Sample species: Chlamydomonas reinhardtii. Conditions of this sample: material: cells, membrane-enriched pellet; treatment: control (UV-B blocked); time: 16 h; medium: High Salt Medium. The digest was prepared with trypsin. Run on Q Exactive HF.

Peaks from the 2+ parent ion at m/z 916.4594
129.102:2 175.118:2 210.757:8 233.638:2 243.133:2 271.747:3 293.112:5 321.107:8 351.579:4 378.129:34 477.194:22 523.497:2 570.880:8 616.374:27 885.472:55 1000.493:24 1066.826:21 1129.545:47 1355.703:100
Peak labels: y1+ +R = 175.118 | y6+ = 616.374 | y9+ +GPD = 885.472 | y10+ +D = 1000.493 | y11+ +E = 1129.545 | y13+ +LI = 1355.703 | b2+ +[Acetyl]-DY = 321.107 | b3+ +G = 378.129 | b4+ +V = 477.194 | a2+ = 293.112 | IE internal = 243.133
Candidate sequences:
1. [Acetyl]-DYGVLIEDGPDAGVTLR: likely, 80%
Observed mass: 1830.904 Da